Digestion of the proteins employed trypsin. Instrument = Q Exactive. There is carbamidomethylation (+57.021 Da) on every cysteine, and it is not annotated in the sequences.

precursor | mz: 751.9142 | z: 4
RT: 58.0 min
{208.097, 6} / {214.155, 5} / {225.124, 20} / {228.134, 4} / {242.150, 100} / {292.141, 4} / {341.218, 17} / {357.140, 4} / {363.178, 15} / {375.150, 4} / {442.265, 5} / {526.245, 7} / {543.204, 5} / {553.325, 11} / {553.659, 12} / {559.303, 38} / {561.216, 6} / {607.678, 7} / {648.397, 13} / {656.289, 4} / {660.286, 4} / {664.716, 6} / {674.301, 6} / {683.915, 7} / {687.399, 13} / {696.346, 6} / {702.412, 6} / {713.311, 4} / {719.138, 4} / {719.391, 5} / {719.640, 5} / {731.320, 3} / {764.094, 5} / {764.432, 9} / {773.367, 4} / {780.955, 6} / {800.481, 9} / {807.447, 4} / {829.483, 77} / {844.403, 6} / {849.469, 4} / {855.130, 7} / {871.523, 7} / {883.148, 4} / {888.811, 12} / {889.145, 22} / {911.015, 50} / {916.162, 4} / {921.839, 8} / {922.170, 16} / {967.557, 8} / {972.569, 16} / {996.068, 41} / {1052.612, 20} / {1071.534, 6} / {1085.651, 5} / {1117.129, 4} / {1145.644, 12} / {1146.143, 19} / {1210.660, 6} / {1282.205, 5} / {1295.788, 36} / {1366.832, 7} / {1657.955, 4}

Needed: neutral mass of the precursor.
Subtract 1.00728 from the m/z and multiply the result by 4: 3003.628 Da.

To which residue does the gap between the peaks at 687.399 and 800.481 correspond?
Gap 113.082: leucine or isoleucine (L/I), residue mass 113.084.

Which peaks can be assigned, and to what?
214.155 = a2 | 225.124 = b2-NH3 | 228.134 = internal QV | 242.150 = b2 | 292.141 = internal PGH | 341.218 = b3 | 363.178 = internal PGHA | 375.150 = internal TGSE | 442.265 = b4 | 553.325 = y16^3+ | 553.659 = y16^3+ isotope | 559.303 = y5 | 607.678 = y17^3+ | 648.397 = y12^2+ | 683.915 = y13^2+ | 687.399 = y6 | 764.094 = y22^3+ | 764.432 = y22^3+ isotope | 780.955 = y15^2+ | 800.481 = y7 | 829.483 = y16^2+ | 855.130 = y25^3+ | 871.523 = y8 | 888.811 = y26^3+ | 889.145 = y26^3+ isotope | 911.015 = y17^2+ | 921.839 = y27^3+ | 922.170 = y27^3+ isotope | 967.557 = y18^2+ | 972.569 = y9 | 996.068 = y19^2+ | 1052.612 = y20^2+ | 1071.534 = b11 | 1085.651 = y10 | 1117.129 = y21^2+ | 1145.644 = y22^2+ | 1146.143 = y22^2+ isotope | 1295.788 = y12 | 1366.832 = y13 | 1657.955 = y16

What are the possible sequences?
IQVTGSEGELGIYPGHAPLLTAIKPGMVR (99%)

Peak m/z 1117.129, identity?
The signal at m/z 1117.129 corresponds to y21^2+, namely the last 21 residues (ELGIYPGHAPLLTAIKPGMVR), charge 2+.

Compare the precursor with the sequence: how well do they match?
Using the theoretical m/z of 751.9127, one obtains an error of +2.0 ppm.

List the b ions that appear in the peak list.
b2, b3, b4 and b11.